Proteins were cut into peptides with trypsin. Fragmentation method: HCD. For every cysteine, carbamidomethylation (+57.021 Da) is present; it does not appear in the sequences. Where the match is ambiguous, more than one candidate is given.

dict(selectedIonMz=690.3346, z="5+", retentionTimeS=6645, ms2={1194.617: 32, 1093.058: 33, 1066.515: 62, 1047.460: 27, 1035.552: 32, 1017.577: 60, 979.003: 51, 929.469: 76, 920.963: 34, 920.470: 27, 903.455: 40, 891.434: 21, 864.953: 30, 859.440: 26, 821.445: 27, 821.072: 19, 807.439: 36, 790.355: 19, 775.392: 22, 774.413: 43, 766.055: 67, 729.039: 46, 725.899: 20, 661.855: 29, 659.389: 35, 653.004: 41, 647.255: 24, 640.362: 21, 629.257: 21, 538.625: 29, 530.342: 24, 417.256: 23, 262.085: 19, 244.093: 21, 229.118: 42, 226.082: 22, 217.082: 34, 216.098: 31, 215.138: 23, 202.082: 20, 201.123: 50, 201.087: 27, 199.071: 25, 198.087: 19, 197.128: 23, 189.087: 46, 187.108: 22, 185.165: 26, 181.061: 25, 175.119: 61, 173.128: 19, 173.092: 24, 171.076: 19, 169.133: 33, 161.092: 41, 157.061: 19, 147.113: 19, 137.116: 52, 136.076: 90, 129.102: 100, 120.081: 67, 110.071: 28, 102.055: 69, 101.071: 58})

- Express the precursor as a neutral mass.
  3446.637 Da, where the mass equals 5 times (m/z − 1.00728).

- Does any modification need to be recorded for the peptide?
  Yes. Mods: oxidation on M10.

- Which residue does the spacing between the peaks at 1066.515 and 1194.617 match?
  The gap amounts to 128.102; the matching residue is lysine (K) at residue mass 128.095.

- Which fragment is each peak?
  175.119  y1 +R
417.256  y3 +NK
530.342  y4 +I
659.389  y5 +E
774.413  y6 +D
903.455  y7 +E
1066.515  y8 +Y
1194.617  y9 +K
661.855  y10^2+ +K
725.899  y11^2+ +K
807.439  y12^2+ +Y
538.625  y12^3+
864.953  y13^2+ +D
929.469  y14^2+ +E
979.003  y15^2+ +V
653.004  y15^3+
1035.552  y16^2+ +L
1093.058  y17^2+ +D
729.039  y17^3+
189.087  b2 +TS
647.255  b6
920.470  y14-H2O^2+
920.963  y14-NH3^2+
171.076  b2-H2O
629.257  b6-H2O
161.092  a2
198.087  SQ-H2O internal
199.071  SE-H2O internal
201.123  DL-CO internal
202.082  NS internal
216.098  SQ internal
217.082  SE internal
229.118  DL internal
244.093  QD internal
262.085  NM[Oxidation] internal
101.071  immonium Q
102.055  immonium E
136.076  immonium Y

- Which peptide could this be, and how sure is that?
  TSQNSELNNM[Oxidation]QDLVEDYKKKYEDEINKR
Conf.: secure

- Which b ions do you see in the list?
  b2 and b6.

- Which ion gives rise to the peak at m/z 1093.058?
  At m/z 1093.058: y17^2+, corresponding to the last 17 residues (DLVEDYKKKYEDEINKR), charge 2+.

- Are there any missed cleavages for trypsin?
  The sequence shows 4: after K18, K19, K20 and K27.

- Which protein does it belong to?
  Keratin, type II cytoskeletal 2 epidermal (KRT2, P35908), residues 248 to 275.